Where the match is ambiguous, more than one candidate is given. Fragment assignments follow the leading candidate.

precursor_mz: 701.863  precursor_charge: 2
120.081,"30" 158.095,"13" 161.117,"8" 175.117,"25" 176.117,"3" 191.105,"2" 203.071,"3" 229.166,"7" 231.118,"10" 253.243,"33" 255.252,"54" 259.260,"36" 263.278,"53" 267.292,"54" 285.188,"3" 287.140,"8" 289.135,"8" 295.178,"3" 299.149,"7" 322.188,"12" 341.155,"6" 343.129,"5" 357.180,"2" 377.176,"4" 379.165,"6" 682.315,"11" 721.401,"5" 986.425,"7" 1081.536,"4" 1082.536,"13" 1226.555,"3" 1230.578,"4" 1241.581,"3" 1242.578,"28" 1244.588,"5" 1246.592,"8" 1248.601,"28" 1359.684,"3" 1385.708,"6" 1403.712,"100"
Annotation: {"y1+ +R": 175.12, "y2+ +F": 322.19, "y6+": 682.32, "b4+": 721.40, "b8+": 1081.54, "y1-NH3+": 158.10, "F immonium": 120.08}
Candidate: (tmtpro)-ITSDTSGDFR
ID confidence: speculative, 35%
Other possibilities: n/a
Precursor neutral mass: 1401.711 Da

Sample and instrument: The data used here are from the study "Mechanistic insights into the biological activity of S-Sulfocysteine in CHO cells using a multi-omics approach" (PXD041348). Species: Cricetulus griseus. The sample: run type: fraction series; strain: CHO-K1 GS; material: cells; extract: tryptic peptides, high pH reversed-phase fraction; fraction: fraction 2. Proteolysis was carried out with trypsin. Data were collected on timsTOF Pro.